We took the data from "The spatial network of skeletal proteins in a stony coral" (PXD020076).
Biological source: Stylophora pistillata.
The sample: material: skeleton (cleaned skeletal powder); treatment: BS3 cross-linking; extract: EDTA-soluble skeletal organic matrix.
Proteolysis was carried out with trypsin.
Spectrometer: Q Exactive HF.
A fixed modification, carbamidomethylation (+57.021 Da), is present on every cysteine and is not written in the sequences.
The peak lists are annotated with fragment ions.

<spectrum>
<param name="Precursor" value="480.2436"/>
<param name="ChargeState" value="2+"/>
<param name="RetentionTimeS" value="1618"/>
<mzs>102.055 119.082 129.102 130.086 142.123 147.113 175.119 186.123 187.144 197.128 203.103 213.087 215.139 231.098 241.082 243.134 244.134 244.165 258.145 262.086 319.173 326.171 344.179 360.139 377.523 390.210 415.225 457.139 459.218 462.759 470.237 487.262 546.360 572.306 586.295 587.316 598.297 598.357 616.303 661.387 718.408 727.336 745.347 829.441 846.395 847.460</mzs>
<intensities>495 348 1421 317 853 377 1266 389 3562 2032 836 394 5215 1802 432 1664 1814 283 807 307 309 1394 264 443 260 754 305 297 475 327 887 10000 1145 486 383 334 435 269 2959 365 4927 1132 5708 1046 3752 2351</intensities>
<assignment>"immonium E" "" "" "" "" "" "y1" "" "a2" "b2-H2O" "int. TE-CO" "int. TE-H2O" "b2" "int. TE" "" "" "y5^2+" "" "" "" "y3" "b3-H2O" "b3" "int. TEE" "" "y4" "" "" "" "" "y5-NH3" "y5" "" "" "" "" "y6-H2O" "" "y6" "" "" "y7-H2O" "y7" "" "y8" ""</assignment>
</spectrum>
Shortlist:
1) ITEEPASGR [99%]
Calculated monoisotopic mass: 958.4720 Da
Precursor error: +0.7 ppm
Intensity explained: 69%
Source protein: Vitellogenin (AWC38_SpisGene2954, A0A2B4SSW5)